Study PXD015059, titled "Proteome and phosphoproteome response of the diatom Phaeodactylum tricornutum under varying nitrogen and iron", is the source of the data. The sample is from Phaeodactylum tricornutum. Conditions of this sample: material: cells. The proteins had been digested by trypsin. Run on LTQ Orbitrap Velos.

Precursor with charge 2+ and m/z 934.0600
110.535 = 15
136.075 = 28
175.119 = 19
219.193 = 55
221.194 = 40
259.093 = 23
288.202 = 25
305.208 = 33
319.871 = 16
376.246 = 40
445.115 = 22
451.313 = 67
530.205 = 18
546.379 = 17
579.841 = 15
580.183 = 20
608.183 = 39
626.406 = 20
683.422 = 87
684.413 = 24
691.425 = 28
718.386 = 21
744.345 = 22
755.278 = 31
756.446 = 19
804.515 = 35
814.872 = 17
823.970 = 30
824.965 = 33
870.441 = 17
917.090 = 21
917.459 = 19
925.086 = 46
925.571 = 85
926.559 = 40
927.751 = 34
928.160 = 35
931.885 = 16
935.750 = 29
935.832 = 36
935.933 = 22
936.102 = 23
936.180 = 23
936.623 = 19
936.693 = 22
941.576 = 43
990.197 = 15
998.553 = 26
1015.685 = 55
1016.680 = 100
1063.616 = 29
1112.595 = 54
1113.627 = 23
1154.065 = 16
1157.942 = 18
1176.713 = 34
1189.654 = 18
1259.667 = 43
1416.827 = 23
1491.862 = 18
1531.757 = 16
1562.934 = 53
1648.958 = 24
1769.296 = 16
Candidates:
1) [iTRAQ8plex]-ATTILHGLGFTK[iTRAQ8plex] (prob. 99%)
Modified residues: an iTRAQ 8-plex tag on the N-terminus and an iTRAQ 8-plex tag on K12 | Explained intensity: 24% | From protein: AAA+ ATPase domain-containing protein (PTTT1_LOCUS1341, A0A8J9X017) | Organism: Phaeodactylum tricornutum | Residues whose order the peaks leave open: T2-I4, G7-L8, G9-T11
Matched peaks: 376.246 (b1+), 451.313 (y1+), 579.841 (y8-H2O++), 691.425 (b4+), 756.446 (y4+), 804.515 (b5+), 925.571 (parent-NH3++), 926.559 (y6+), 941.576 (b6+), 1063.616 (y7+), 1176.713 (y8+), 1416.827 (b11+), 1491.862 (y11+)